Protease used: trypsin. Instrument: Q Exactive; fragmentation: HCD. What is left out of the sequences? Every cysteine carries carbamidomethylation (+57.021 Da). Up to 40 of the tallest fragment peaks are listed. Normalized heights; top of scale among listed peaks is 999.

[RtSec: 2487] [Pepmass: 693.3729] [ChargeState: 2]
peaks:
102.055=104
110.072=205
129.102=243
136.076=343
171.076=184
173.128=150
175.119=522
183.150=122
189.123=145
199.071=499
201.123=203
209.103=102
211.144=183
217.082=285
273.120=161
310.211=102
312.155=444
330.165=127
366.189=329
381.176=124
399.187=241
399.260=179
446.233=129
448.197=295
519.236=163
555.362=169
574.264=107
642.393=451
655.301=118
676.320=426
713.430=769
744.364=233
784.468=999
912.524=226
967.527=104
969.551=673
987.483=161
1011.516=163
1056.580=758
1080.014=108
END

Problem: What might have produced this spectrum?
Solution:
  ESLSGQAASRPLVA, probability 99%

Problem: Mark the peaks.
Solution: 102.055 a1 | 173.128 SL-CO internal | 183.150 PL-CO internal | 189.123 y2 | 199.071 b2-H2O | 201.123 SL internal | 211.144 PL internal | 217.082 b2 | 273.120 SGQ internal | 310.211 PLV internal | 312.155 b3-H2O | 330.165 b3 | 399.187 b4-H2O | 399.260 y4 | 555.362 y5 | 642.393 y6 | 655.301 b7-H2O | 713.430 y7 | 784.468 y8 | 912.524 y9 | 969.551 y10 | 987.483 b10 | 1056.580 y11

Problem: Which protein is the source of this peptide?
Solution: Cytochrome b-c1 complex subunit Rieske, mitochondrial (UQCRFS1, A0ABI7W692), residues 53 to 66.

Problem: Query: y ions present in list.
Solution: y2, y4, y5, y6, y7, y8, y9, y10 and y11.

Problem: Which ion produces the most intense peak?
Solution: m/z 784.468 is identified as y8, representing the last 8 residues (AASRPLVA), charge 1+.

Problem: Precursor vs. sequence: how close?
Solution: The theoretical value, m/z 693.3728, yields a relative error of +0.1 ppm.